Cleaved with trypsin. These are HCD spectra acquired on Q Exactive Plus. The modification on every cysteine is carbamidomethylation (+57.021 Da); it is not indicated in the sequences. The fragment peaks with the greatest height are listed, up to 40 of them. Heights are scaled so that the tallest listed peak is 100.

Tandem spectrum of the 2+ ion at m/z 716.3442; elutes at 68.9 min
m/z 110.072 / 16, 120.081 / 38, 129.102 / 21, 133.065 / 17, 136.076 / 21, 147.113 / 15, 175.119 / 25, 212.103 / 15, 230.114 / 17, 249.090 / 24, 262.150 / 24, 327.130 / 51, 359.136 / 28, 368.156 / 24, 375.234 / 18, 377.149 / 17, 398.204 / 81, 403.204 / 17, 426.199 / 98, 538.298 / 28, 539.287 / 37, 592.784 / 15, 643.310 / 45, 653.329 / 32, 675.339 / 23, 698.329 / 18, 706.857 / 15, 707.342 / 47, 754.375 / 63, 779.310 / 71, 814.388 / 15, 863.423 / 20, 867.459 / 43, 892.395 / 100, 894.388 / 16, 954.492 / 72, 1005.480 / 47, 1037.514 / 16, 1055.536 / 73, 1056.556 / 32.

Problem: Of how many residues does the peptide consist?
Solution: Residues: 13.

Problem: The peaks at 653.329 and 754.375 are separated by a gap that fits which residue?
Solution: Peak-to-peak difference 101.046; matches threonine (T), residue mass 101.048.

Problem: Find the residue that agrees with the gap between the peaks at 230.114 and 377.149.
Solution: Between the peaks lies a gap of 147.035, matching methionine (M) with oxidation, for which the residue mass is 147.035.

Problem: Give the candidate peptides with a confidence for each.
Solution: AGTM[+15.9949]TSLTDYISR, firm, 99%

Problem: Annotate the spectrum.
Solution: 1055.54 y9, 954.49 y8, 754.38 y6, 707.34 precursor-H2O^2, 643.31 y11-H2O^2, 867.46 y7, 653.33 y5, 359.14 b4-H2O, 538.30 y4, 175.12 y1, 249.09 internal TM[+15.9949], 262.15 y2, 136.08 imm Y, 375.23 y3, 377.15 b4, 230.11 b3, 894.39 b9, 212.10 b3-H2O, 592.78 y10-H2O^2

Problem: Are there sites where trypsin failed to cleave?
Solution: None present.

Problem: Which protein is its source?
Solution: Hsp-75 (WBGene00282942, A0A2A6BAN5, Pristionchus pacificus), residues 396 to 408.